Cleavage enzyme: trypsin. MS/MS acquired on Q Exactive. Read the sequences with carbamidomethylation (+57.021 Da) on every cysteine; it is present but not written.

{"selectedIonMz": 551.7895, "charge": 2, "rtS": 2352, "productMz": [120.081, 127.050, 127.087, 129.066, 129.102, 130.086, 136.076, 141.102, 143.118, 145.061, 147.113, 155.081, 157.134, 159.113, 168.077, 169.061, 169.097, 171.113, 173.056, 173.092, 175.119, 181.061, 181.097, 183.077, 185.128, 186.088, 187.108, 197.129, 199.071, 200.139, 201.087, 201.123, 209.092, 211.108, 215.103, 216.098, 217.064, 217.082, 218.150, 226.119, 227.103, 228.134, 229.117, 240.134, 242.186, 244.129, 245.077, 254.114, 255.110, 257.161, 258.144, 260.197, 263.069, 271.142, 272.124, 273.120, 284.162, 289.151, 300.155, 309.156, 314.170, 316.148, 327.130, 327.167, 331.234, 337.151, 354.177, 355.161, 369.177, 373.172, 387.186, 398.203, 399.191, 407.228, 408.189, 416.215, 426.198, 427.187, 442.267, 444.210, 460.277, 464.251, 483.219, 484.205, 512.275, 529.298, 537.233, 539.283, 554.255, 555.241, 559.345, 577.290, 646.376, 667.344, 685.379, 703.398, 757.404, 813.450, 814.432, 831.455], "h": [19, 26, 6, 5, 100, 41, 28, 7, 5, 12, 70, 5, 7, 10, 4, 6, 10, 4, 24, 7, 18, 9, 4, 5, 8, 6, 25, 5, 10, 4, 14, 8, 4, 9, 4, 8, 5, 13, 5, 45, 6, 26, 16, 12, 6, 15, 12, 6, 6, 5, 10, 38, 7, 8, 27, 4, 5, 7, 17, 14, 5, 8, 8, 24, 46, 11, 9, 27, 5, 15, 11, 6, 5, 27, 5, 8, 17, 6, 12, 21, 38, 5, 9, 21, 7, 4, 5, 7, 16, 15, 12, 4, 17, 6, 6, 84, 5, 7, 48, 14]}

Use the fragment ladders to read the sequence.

The precursor at m/z 551.7895, charge 2+, has a neutral mass of 1101.564 Da.

y ladder as read from the C-terminus, with water plus a proton (19.018) as the base:
y1 147.113: +128.095 = K
y2 260.197: +113.084 = L/I
y3 331.234: +71.037 = A
y4 460.277: +129.043 = E
y5 559.345: +99.068 = V
y6 646.376: +87.031 = S
y7 703.398: +57.022 = G
y8 831.455: +128.057 = Q
What remains between the final y ion and the whole peptide (MH+)? 271.12 = a gap consistent with D + R

From the N-terminus, the b series, with one proton (1.007) as its origin:
b2 173.056: +172.049 = a gap consistent with D + G
b3 272.124: +99.068 = V

From these steps alone: {172.049}VQGSVEALK. L stands for leucine or isoleucine, which have the same mass.

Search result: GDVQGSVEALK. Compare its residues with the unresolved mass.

172.049: GD, 172.048 by calculation
The peptide's calculated mass is 1101.567 Da.

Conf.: high
Assignments: y1 (147.113) | y2 (260.197) | y3 (331.234) | y4 (460.277) | y5 (559.345) | y6 (646.376) | y7 (703.398) | y8 (831.455) | b2 (173.056) | b3 (272.124) | y1-H2O (129.102) | y1-NH3 (130.086) | y2-H2O (242.186) | y4-H2O (442.267) | y8-H2O (813.450) | y8-NH3 (814.432) | y8-H2O^2+ (407.228) | b3-H2O (254.114) | a2 (145.061) | a3 (244.129) | internal-QGS-H2O (255.110) | internal-QGS (273.120) | internal-VEA (300.155) | internal-EAL (314.170) | internal-SVE (316.148) | internal-GSVE (373.172) | internal-SVEA (387.186)